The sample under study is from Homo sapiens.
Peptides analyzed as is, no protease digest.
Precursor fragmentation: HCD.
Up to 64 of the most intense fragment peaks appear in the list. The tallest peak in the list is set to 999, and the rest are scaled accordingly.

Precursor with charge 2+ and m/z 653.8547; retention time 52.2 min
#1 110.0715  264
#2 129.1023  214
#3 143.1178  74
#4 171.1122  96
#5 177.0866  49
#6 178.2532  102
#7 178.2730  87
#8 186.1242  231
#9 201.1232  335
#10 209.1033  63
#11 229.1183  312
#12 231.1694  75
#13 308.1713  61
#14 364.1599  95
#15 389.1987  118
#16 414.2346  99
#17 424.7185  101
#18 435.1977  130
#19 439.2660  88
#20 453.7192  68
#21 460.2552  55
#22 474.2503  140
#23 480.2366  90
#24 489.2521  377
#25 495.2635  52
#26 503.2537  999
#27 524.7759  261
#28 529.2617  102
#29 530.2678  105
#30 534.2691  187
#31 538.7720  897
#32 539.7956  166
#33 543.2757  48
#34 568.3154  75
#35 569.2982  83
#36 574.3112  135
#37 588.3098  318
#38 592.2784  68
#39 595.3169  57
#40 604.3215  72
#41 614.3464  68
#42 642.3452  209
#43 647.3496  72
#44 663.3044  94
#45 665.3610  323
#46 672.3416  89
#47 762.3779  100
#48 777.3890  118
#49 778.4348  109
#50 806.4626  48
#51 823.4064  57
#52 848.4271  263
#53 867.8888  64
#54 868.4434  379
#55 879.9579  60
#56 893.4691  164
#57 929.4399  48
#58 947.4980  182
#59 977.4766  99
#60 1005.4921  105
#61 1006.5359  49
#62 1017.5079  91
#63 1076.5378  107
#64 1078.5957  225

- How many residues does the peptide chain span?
  The peptide is 12 residues long.

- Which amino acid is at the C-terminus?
  Leucine or isoleucine, written L/I.

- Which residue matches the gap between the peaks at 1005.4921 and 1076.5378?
  It works out to 71.0457, which fits alanine (A) (residue mass 71.0371).

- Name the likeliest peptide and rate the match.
  #1 VEGKDLPEHAVL, 99%

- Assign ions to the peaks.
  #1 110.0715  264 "immonium H"
#2 129.1023  214 "none"
#3 143.1178  74 "internal-AV-28"
#4 171.1122  96 "internal-AV"
#5 177.0866  49 "none"
#6 178.2532  102 "none"
#7 178.2730  87 "none"
#8 186.1242  231 "internal-GK"
#9 201.1232  335 "a2"
#10 209.1033  63 "internal-HA"
#11 229.1183  312 "b2"
#12 231.1694  75 "y2"
#13 308.1713  61 "internal-HAV"
#14 364.1599  95 "internal-PEH"
#15 389.1987  118 "none"
#16 414.2346  99 "b4"
#17 424.7185  101 "none"
#18 435.1977  130 "internal-PEHA"
#19 439.2660  88 "y4"
#20 453.7192  68 "none"
#21 460.2552  55 "none"
#22 474.2503  140 "none"
#23 480.2366  90 "none"
#24 489.2521  377 "none"
#25 495.2635  52 "none"
#26 503.2537  999 "b9^2"
#27 524.7759  261 "none"
#28 529.2617  102 "b5"
#29 530.2678  105 "b10-17^2"
#30 534.2691  187 "internal-PEHAV"
#31 538.7720  897 "b10^2"
#32 539.7956  166 "y10^2"
#33 543.2757  48 "none"
#34 568.3154  75 "y5"
#35 569.2982  83 "none"
#36 574.3112  135 "none"
#37 588.3098  318 "b11^2"
#38 592.2784  68 "none"
#39 595.3169  57 "y11-18^2"
#40 604.3215  72 "y11^2"
#41 614.3464  68 "a6"
#42 642.3452  209 "b6"
#43 647.3496  72 "y6-18"
#44 663.3044  94 "none"
#45 665.3610  323 "y6"
#46 672.3416  89 "none"
#47 762.3779  100 "none"
#48 777.3890  118 "none"
#49 778.4348  109 "y7"
#50 806.4626  48 "none"
#51 823.4064  57 "none"
#52 848.4271  263 "none"
#53 867.8888  64 "none"
#54 868.4434  379 "b8"
#55 879.9579  60 "none"
#56 893.4691  164 "y8"
#57 929.4399  48 "none"
#58 947.4980  182 "none"
#59 977.4766  99 "none"
#60 1005.4921  105 "b9"
#61 1006.5359  49 "none"
#62 1017.5079  91 "none"
#63 1076.5378  107 "b10"
#64 1078.5957  225 "y10"

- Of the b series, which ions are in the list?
  b2, b4, b5, b6, b8, b9, b10 and b11.

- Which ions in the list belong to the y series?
  y2, y4, y5, y6, y7, y8, y10 and y11.